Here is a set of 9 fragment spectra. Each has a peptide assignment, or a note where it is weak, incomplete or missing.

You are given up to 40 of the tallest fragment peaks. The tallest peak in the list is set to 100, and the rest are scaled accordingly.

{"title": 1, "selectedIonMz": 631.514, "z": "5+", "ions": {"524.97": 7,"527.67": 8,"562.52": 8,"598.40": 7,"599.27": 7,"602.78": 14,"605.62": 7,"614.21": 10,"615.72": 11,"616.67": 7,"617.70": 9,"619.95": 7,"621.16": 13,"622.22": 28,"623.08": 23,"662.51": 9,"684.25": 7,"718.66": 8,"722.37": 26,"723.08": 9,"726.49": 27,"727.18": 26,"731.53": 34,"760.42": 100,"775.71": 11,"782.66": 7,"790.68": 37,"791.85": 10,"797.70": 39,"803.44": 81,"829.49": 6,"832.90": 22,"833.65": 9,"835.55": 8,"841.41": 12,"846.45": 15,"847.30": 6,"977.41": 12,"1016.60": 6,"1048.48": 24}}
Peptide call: none found

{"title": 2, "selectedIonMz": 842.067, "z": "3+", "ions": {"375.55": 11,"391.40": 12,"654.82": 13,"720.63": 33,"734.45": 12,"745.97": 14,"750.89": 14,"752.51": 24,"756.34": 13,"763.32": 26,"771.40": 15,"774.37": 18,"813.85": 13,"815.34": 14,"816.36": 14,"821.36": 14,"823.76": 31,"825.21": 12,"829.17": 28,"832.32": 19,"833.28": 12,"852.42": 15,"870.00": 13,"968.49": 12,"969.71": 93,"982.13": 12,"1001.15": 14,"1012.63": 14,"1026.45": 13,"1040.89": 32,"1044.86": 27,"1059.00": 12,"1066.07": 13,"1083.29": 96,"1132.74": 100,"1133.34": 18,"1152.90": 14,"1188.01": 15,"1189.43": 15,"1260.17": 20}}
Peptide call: no reliable match

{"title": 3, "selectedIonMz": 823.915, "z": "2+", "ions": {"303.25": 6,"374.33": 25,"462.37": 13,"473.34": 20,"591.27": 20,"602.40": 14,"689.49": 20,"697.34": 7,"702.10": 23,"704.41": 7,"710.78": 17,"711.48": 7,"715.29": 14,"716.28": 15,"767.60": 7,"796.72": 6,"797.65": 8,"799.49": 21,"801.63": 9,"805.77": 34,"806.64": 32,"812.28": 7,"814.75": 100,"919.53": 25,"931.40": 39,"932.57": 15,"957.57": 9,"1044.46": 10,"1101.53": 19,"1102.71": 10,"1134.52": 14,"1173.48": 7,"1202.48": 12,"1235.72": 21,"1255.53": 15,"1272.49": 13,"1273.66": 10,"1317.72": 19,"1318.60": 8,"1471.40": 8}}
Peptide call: no peptide assigned

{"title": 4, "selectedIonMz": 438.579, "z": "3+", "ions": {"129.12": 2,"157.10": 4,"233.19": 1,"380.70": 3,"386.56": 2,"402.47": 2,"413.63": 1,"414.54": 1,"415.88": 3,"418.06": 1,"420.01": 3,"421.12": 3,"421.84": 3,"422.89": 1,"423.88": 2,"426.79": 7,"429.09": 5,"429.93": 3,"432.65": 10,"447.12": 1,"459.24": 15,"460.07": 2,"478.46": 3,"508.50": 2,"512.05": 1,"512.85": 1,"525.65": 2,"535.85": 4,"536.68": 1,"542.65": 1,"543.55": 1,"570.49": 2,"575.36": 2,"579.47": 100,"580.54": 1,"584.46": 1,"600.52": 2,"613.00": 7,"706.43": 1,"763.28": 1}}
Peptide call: unassigned

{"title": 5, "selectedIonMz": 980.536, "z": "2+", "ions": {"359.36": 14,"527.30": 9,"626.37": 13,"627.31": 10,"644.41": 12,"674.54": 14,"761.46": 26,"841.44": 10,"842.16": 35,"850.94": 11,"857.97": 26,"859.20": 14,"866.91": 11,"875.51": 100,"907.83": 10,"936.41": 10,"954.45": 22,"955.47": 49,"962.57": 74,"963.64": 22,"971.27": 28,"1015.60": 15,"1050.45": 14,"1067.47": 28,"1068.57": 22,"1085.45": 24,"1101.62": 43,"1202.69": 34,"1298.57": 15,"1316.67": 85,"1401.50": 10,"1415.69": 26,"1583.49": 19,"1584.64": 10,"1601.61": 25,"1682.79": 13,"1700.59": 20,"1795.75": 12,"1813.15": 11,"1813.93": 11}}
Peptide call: unknown

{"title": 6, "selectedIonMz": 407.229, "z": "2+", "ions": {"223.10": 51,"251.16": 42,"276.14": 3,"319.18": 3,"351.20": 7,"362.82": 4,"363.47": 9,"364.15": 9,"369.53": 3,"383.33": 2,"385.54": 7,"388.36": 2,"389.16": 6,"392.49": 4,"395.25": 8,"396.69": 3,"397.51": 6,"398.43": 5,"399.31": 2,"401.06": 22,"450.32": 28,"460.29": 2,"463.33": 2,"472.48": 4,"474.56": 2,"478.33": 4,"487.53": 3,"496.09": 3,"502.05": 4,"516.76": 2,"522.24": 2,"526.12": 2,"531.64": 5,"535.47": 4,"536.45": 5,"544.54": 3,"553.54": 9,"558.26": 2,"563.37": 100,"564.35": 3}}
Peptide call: SYIVFGK (low)
Marked peaks: a2+ = 223.10; b2+ = 251.16; y3+ = 351.20; b3+ = 364.15; y4+ = 450.32; b4+ = 463.33; y5+ = 563.37; y5+ 13C = 564.35

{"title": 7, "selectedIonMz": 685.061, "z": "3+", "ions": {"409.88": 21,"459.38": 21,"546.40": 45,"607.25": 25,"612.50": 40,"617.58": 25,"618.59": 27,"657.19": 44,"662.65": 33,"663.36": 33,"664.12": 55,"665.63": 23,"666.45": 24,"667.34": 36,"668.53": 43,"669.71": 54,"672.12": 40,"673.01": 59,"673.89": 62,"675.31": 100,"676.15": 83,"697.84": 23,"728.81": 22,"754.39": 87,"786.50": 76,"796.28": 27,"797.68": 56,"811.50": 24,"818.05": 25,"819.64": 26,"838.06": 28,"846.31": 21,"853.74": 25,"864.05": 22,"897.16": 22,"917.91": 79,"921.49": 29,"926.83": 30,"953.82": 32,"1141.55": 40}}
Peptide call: TVQIIQIGGTALQALSPNTK (high)
Marked peaks: y4+ = 459.38; y5+ = 546.40; b13++ = 662.65; b6-NH3+ = 666.45; b14++ = 697.84; b15++ = 754.39; b7+ = 796.28; b17++ = 846.31; y18++ = 926.83

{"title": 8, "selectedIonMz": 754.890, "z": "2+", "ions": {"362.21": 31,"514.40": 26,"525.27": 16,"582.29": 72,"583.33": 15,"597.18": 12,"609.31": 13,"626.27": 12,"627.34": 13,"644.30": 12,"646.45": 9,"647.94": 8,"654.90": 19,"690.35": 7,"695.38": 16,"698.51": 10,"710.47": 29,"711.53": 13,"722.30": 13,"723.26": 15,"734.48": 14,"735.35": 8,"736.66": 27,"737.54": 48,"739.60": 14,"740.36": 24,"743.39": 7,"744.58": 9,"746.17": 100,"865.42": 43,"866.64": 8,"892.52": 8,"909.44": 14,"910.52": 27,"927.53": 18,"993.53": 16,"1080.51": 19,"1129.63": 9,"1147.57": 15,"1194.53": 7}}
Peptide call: unassigned

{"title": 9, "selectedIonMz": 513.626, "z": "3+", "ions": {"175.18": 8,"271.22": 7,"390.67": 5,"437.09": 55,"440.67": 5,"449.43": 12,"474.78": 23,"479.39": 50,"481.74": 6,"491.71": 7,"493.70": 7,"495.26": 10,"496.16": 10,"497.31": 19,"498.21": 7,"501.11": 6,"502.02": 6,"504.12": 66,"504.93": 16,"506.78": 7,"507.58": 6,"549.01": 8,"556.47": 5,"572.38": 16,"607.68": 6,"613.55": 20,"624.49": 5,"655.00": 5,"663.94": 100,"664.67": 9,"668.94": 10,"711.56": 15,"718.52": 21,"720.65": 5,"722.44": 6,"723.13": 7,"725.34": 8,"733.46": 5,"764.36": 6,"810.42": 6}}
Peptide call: VLTGGVDANALQRPK (high)
Marked peaks: y13-H2O+++ = 437.09; y8++ = 449.43; b11-H2O++ = 497.31; y10++ = 556.47; y12++ = 613.55; y13++ = 663.94; y14-H2O++ = 711.56; y14++ = 720.65; b9-NH3+ = 810.42

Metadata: The study covers Bathymodiolus thermophilus and Bathymodiolus azoricus. Proteolysis was carried out with trypsin. Fragment tolerance: 0.5 m/z.